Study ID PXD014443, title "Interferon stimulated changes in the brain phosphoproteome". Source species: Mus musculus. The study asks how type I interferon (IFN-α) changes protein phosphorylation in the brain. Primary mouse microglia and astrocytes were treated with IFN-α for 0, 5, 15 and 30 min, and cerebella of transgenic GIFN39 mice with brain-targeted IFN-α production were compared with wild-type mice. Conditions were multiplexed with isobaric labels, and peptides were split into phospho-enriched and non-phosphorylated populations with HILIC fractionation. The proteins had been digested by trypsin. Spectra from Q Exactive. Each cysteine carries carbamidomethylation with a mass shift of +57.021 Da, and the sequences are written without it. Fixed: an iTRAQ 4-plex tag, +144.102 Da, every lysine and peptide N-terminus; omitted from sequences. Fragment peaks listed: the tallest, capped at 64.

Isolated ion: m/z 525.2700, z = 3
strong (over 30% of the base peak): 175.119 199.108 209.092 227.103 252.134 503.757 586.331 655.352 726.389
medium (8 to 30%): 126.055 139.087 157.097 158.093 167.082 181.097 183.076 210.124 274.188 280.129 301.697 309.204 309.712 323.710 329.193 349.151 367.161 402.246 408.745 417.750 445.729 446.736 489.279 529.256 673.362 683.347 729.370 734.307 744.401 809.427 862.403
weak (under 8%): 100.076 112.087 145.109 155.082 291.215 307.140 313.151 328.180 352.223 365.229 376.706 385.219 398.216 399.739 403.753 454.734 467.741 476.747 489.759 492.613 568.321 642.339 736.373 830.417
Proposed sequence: KTQTSLMS[Phospho]PGR [very strong, 99%]
PTMs: phosphorylation on S8
Calculated mass: 1572.7939 Da
Cleavages seen: 4 of 10
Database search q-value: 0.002
From protein: Protein NPAT (Npat, Q8BMA5)
Protein positions: 202-212
Neutral mass: 1572.788 Da
Marked peaks: 112.09 Imm-R-NH3 | 145.11 tag ion | 158.09 y1-NH3 | 175.12 y1 | 323.71 b3++ | 329.19 y3 | 365.23 b4-H2O++ | 398.22 y4-H3PO4 | 408.75 b5-H2O++ | 417.75 b5++ | 492.61 p-H3PO4+++ | 529.26 y5-H3PO4 | 642.34 y6-H3PO4 | 729.37 y7-H3PO4 | 830.42 y8-H3PO4